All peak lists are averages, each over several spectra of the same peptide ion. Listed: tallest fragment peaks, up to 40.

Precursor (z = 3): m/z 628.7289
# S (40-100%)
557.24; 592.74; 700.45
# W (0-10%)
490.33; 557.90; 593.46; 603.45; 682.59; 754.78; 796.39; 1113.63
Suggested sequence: [TMT6plex]-ALSVPVFAVAPLNK[TMT6plex] [0.90]
Mods: a TMT 6/10/11-plex tag on the N-terminus and a TMT 6/10/11-plex tag on K14
Calculated mass: 1883.1650 Da
Matched intensity: 96%
Residues the ladder does not order: A1-V6, F7-V9, N13-K14
Annotation:
  592.74 b10²⁺
  700.45 y4
  557.24 b9²⁺
  490.33 y2
  1113.63 b9
  796.39 b6
  603.45 y3

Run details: Source species: Zea mays. Frag. method: CID. Fragment masses are of low resolution, good to about 0.5 m/z.